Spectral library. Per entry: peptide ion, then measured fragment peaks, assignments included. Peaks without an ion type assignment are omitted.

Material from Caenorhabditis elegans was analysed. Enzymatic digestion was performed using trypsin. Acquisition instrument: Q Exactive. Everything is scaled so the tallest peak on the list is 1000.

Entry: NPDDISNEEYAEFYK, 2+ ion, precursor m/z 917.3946
136.075,178 [imm Y]
147.112,144 [y1+]
310.173,245 [y2+]
328.112,303 [PDD internal]
425.131,334 [b4-NH3+]
442.156,781 [b4+]
457.245,313 [y3+]
538.212,233 [b5-NH3+]
586.293,210 [y4+]
820.378,207 [y6+]
1192.510,211 [y9+]
1279.546,1000 [y10+]
1392.616,271 [y11+]
Confidence: confident, 99%

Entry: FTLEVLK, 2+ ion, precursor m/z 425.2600
72.081,265 [imm V]
86.097,1000 [imm L/I]
120.081,966 [imm F]
221.128,295 [a2+]
249.123,112 [b2+]
488.317,289 [y4+]
601.402,383 [y5+]
702.452,100 [y6+]
Confidence: fairly confident, 85%

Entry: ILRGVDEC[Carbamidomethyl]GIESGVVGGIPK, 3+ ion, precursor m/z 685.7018
228.134,181 [GGI internal]
244.165,797 [y2+]
327.202,120 [VGGI internal]
471.293,317 [y5+]
500.745,121 [b9++]
539.365,49 [b5+]
570.362,375 [y6+]
654.398,222 [b6+]
726.452,232 [y8+]
783.439,248 [b7+]
813.478,508 [y9+]
828.396,482 [y17-NH3++]
942.527,536 [y10+]
1000.491,1000 [b9+]
Confidence: confident, 99%

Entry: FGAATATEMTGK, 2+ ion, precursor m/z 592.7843
84.045,169 [imm E-H2O]
120.081,1000 [imm F]
129.102,319 [y1-H2O+]
205.097,907 [b2+]
276.134,646 [b3+]
305.181,164 [y3+]
430.209,63 [b5-H2O+]
436.226,65 [y4+]
446.211,104 [y9-H2O++]
666.312,197 [y6+]
737.343,219 [y7+]
838.395,439 [y8+]
909.426,193 [y9+]
Confidence: confident, 99%